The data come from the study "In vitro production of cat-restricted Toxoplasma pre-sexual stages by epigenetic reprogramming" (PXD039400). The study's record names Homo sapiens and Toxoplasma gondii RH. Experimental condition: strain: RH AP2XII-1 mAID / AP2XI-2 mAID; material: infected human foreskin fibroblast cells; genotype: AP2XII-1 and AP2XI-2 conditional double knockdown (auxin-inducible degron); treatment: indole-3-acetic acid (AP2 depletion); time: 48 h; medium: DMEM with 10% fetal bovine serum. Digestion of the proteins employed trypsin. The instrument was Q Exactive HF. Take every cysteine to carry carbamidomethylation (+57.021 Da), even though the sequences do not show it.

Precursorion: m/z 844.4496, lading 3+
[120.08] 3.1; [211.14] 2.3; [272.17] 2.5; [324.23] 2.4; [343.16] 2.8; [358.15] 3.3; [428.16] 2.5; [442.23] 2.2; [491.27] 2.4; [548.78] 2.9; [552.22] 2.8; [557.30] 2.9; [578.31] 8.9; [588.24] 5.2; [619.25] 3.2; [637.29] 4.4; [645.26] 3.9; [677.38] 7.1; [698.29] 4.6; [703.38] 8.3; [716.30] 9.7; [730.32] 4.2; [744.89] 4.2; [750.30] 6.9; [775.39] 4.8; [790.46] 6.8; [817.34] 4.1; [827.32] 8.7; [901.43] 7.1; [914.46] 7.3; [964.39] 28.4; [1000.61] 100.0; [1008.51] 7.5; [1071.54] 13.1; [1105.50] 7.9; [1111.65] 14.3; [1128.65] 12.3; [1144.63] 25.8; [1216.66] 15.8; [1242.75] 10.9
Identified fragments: internal-PL = 211.14 | internal-PLL = 324.23 | internal-DIN = 343.16 | b4-NH3 = 428.16 | internal-VDIN = 442.23 | y5 = 491.27 | y6 = 578.31 | b6 = 619.25 | y7 = 677.38 | b7 = 750.30 | y8 = 790.46 | b9 = 964.39 | y10 = 1000.61 | y11-NH3 = 1111.65 | y11 = 1128.65
Best candidate: QGCVSSMVDINVLQPLLVSSSAVK [0.90]
Chemical formula: C108H187N29O36S2
Monoisotopic mass: 2530.3135 Da
Error: +5.3 ppm
Intensity explained: 54%
Protein: T-complex protein 1 subunit delta (BN1205_020320, B6KDJ0)
Measured neutral mass: 2530.327 Da